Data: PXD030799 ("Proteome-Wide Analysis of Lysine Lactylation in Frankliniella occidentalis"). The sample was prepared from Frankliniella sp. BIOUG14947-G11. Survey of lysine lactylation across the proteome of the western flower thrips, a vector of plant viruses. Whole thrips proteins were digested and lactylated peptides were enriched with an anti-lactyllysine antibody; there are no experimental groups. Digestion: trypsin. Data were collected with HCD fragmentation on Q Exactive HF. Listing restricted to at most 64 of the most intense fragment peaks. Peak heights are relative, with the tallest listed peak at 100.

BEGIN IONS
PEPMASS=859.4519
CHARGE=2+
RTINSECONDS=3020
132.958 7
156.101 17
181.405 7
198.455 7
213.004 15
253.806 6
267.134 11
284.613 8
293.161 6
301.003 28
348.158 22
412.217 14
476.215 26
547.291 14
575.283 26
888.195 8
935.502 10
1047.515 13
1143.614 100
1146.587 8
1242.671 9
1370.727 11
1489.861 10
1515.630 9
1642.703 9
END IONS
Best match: K[+72.0211]M[+15.9949]QVPEQTWTIIR
Confidence: about even, 40%
Matched peaks: 1143.614 [y9] | 575.283 [b4] | 476.215 [b3] | 348.158 [b2] | 412.217 [b3-CH4SO] | 547.291 [a4] | 1370.727 [y11] | 1242.671 [y10]